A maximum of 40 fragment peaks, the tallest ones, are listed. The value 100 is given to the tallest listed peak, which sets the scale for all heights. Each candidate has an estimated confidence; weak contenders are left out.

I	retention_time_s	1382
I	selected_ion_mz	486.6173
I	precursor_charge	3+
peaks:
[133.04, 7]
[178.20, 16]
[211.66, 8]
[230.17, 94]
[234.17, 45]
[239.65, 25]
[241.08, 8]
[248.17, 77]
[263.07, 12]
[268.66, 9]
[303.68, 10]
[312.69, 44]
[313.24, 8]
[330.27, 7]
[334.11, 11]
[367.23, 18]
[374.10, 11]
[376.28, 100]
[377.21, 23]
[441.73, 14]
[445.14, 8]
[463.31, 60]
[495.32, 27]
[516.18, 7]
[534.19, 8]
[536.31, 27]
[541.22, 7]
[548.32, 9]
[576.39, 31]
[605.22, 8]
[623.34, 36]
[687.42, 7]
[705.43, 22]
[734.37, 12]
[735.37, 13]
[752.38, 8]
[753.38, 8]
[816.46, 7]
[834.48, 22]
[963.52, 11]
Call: [TMT6plex]-KHEEELSK[TMT6plex]
Estimated confidence: moderate
Competing matches: K[TMT6plex]HEEELSK[TMT6plex] (very low)
Too few site-determining ions to place the modification firmly.
From protein: NADPH-dependent 3-keto-steroid reductase Hsd3b5 (Hsd3b5, Q61694) | Position in protein: 42-49
Fragment annotation for the first candidate: 230.17: intact tag, 239.65: b(2)-NH3++, 248.17: b(2)++, 303.68: b(3)-H2O++, 312.69: b(3)++, 330.27: a(1), 376.28: y(1), 377.21: b(4)++, 441.73: b(5)++, 463.31: y(2), 495.32: b(2), 576.39: y(3), 687.42: y(4)-H2O, 705.43: y(4), 816.46: y(5)-H2O, 834.48: y(5), 963.52: y(6)

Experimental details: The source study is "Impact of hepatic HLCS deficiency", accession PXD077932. Sample source (organism): Mus musculus. Conditions of this sample: run type: fraction series; material: liver; genotype: Hlcs floxed; time: 24 h fasted; tmt mix: eGFP-injected control and iCre-injected Hlcs liver knockout; fraction: 23. Protease used: trypsin. Fragmentation by HCD; spectra measured on Orbitrap Fusion Lumos.